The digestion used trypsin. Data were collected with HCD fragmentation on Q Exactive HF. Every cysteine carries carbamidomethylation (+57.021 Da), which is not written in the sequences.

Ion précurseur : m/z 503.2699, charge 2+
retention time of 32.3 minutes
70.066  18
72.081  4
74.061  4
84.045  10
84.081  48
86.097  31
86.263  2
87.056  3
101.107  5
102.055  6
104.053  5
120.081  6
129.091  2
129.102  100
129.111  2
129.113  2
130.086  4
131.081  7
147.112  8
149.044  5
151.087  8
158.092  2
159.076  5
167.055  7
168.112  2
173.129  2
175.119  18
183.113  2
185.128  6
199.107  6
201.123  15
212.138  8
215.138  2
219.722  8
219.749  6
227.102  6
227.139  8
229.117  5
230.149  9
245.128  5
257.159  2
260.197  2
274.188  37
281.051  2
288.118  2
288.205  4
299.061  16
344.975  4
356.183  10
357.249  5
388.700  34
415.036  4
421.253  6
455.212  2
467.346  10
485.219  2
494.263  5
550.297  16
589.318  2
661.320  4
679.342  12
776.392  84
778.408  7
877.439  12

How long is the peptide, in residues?
Its length is 8 residues.

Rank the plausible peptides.
KTPEEVFR (confidence 0.98)

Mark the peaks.
70.066 (P immonium) | 72.081 (V immonium) | 74.061 (T immonium) | 84.045 (E-H2O immonium) | 84.081 (K-NH3 immonium) | 101.107 (a1) | 102.055 (E immonium) | 120.081 (F immonium) | 129.113 (R immonium) | 158.092 (y1-NH3) | 175.119 (y1) | 212.138 (b2-H2O) | 230.149 (b2) | 388.700 (y6^2+) | 421.253 (y3) | 455.212 (internal PEEV) | 494.263 (p-H2O^2+) | 550.297 (y4) | 679.342 (y5) | 776.392 (y6) | 877.439 (y7)

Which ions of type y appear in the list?
y1, y3, y4, y5, y6 and y7.